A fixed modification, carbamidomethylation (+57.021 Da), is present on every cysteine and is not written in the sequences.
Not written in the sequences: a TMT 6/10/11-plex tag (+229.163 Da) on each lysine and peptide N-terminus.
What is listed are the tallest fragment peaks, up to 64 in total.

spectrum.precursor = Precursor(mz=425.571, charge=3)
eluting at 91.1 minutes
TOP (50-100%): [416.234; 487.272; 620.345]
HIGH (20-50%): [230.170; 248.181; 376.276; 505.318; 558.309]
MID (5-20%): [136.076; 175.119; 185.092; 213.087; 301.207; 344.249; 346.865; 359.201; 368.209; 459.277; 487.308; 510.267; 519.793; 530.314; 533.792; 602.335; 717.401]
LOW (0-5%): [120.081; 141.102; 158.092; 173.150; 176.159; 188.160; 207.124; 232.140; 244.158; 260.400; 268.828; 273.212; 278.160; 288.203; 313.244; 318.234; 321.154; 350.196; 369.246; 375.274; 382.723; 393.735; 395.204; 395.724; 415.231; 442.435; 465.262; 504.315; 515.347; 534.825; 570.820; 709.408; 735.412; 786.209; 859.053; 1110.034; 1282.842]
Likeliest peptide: ADAAPDEK
Estimated probability: 0.99
Mods: only the fixed ones; Elemental formula: C49[13C]8H93N11[15N]2O19; Theoretical neutral mass: 1273.6920 Da; Explained intensity: 76%; Backbone bonds with an ion: 7 of 7; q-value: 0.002; Protein: Polymeric immunoglobulin receptor (PIGR, P01833); Protein's organism: Homo sapiens
Identified fragments: 185.09 internal PD-CO; 213.09 internal PD; 230.17 whole tag; 244.16 y2-H2O++; 273.21 a1; 301.21 b1; 350.20 y4-H2O++; 359.20 y4++; 376.28 y1; 416.23 b2; 459.28 a3; 487.27 b3; 487.31 y2-H2O; 505.32 y2; 530.31 a4; 558.31 b4; 602.34 y3-H2O; 620.35 y3; 717.40 y4

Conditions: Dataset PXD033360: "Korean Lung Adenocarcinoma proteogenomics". Species sampled: Homo sapiens. Sample conditions: material: lung tissue; clinical group: never-smoker lung adenocarcinoma without EGFR or ALK alteration; extract: tryptic peptides, high-pH reversed-phase fraction, global proteome; fraction: 12. The protein sample was treated with trypsin for digestion. For these measurements the instrument was Q Exactive and fragmentation was done by HCD.